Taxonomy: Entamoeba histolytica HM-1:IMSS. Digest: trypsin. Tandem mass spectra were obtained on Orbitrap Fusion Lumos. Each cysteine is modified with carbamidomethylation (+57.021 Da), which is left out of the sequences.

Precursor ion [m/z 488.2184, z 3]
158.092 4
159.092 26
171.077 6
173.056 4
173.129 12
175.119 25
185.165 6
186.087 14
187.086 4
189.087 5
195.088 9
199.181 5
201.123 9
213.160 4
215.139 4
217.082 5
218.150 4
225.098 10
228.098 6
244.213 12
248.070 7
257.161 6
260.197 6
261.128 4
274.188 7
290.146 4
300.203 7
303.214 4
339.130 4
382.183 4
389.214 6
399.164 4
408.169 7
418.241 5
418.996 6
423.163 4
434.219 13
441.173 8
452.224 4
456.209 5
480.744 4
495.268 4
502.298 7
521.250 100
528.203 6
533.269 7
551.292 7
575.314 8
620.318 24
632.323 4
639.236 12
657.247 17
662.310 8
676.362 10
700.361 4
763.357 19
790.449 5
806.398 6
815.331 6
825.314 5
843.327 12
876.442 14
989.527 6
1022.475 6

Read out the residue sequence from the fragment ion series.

Neutral precursor mass: 1461.633 Da, from m/z 488.2184 at charge 3+.

Reading the y ions from the C-terminus, with water plus a proton (19.018) as the start:
y1 175.119: +156.101 = R
y2 274.188: +99.069 = V
y3 434.219: +160.031 = C(+57.02)
y4 521.250: +87.031 = S
y5 620.318: +99.068 = V
y6 806.398: +186.080 = W
y8 1022.475: +216.077 = a gap that may be D + T, or E + S (this step gives no order)
Between the last y ion and the whole peptide (MH+): 440.17 = an unresolved gap

The b series is read from the N-terminus and starts from a proton (1.007):
b2 217.082: +216.075 = a gap that may be D + T, or E + S (this step gives no order)
b4 441.173: +224.091 = a gap that may be H + S (this step gives no order)
b5 528.203: +87.030 = S
b6 657.247: +129.044 = E
b7 843.327: +186.080 = W

Sequence with mass gaps: [216.075][224.091]SEWVSCVR.

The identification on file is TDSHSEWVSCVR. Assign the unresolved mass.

TD accounts for the 216.075 gap (calc. 216.075).
SH accounts for the 224.091 gap (calc. 224.091).
Calculated mass 1461.631 Da; observed 1461.633 Da.

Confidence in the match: 99%
Peaks accounted for: {"y1 +R": 175.12, "y2 +V": 274.19, "y3 +C": 434.22, "y4 +S": 521.25, "y4++": 261.13, "y5 +V": 620.32, "y6 +W": 806.40, "y8 +SE": 1022.48, "b2 +TD": 217.08, "b4 +SH": 441.17, "b5 +S": 528.20, "b6 +E": 657.25, "b7 +W": 843.33, "y1-NH3": 158.09, "y2-NH3": 257.16, "b4-H2O": 423.16, "b6-H2O": 639.24, "b7-H2O": 825.31, "a2": 189.09, "a7": 815.33, "int SH": 225.10, "int SC": 248.07, "Imm-W": 159.09}
Probable second peptide in the scan: DGTTVILTEDDRK [z=3] - b2 173.06, y2 303.21, y3 418.24, y4 533.27, y5 662.31, y6 763.36, y7 876.44, y8 989.53